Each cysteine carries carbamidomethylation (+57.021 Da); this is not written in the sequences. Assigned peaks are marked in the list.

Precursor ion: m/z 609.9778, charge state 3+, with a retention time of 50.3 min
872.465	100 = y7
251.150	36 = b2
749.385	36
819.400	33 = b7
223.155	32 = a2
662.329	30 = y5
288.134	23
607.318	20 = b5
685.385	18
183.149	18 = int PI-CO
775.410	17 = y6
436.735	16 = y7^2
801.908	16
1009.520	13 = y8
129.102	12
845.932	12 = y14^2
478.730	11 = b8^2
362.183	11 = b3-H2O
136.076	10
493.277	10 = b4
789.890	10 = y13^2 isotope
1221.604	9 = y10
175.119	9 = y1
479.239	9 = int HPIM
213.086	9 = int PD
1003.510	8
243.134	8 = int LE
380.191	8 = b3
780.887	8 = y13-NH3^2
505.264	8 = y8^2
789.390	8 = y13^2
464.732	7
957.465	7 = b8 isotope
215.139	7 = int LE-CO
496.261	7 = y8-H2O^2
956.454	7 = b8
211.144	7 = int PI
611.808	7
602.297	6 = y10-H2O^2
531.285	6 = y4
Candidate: HLEINPDHPIMENLR
Est. probability: 99%
Close rivals: none in contention
PTMs: none
Precursor error: +1.0 ppm
Intensity explained: 78%
Bond coverage: 11 of 14
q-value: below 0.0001
Organism: Nasonia vitripennis
Order taken from the database: P6-D7, E12-L14

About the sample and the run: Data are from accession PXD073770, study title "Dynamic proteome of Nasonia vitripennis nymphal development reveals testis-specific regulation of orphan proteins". Sample species: Nasonia vitripennis. Digestion of the proteins employed trypsin. The peptides were measured on Q Exactive HF.